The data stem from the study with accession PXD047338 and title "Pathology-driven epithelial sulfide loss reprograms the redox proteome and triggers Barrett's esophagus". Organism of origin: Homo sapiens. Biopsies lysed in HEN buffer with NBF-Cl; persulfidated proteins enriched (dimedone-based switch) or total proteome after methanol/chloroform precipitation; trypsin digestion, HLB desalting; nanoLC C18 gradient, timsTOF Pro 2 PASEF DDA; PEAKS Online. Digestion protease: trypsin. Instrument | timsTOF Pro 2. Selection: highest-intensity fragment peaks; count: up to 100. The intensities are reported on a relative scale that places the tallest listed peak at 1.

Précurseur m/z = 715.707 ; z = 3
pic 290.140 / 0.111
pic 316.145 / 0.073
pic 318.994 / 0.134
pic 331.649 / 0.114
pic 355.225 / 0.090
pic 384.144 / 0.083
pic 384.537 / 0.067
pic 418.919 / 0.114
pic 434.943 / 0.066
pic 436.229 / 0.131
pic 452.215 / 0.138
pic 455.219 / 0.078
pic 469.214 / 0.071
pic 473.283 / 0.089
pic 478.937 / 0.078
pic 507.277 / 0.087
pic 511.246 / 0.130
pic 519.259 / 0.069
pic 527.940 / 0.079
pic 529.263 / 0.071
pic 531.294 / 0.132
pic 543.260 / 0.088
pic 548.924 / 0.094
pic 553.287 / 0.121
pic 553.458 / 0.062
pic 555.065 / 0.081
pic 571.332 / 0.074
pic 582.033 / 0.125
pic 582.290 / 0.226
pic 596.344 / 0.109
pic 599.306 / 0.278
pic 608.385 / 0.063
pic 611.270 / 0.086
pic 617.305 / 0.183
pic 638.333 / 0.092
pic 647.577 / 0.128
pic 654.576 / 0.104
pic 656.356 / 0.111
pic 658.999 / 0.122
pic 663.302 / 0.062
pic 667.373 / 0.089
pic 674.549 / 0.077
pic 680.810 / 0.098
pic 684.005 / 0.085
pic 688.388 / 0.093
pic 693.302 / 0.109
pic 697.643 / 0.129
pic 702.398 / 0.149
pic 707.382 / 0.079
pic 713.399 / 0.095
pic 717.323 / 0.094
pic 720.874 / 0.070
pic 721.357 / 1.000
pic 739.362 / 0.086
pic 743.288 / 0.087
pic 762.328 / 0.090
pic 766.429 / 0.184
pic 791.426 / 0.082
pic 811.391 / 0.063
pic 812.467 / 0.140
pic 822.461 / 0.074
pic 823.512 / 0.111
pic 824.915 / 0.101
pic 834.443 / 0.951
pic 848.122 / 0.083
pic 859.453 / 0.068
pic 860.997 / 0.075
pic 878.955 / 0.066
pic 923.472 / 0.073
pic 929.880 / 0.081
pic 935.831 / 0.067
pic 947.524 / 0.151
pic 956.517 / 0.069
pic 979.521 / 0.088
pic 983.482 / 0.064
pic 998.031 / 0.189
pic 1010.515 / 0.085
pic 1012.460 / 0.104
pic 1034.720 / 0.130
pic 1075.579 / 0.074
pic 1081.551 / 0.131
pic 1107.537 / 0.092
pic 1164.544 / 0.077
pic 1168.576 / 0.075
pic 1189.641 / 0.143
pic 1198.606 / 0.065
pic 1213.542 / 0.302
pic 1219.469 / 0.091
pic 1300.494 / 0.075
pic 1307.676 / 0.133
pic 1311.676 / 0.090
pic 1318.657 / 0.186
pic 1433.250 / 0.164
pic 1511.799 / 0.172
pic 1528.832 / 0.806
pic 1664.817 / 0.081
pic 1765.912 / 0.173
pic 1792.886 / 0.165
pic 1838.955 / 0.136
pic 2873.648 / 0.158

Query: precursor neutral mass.
2144.099 Da. Working: subtract the proton mass 1.00728 from the m/z, then multiply by 3.

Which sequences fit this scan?
TSTVDLPIENQLLW[+3.9949]QIDR 0.90

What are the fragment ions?
y4 (531.294), y5 (721.357), y6 (834.443), y7 (947.524), y8 (1075.579), y9 (1189.641), y10 (1318.657), y12 (1528.832), y14²⁺ (878.955), b3 (290.140), b6 (617.305), b11 (1198.606), b12 (1311.676), y11-H2O²⁺ (707.382), y12-NH3 (1511.799), b6-H2O (599.306), b16-NH3 (1838.955), internal-PIENQ (582.290)

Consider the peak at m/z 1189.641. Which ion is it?
The peak at m/z 1189.641 belongs to y9, i.e. the last 9 residues (NQLLWQIDR), charge 1+.

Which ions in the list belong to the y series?
y4, y5, y6, y7, y8, y9, y10, y12 and y14.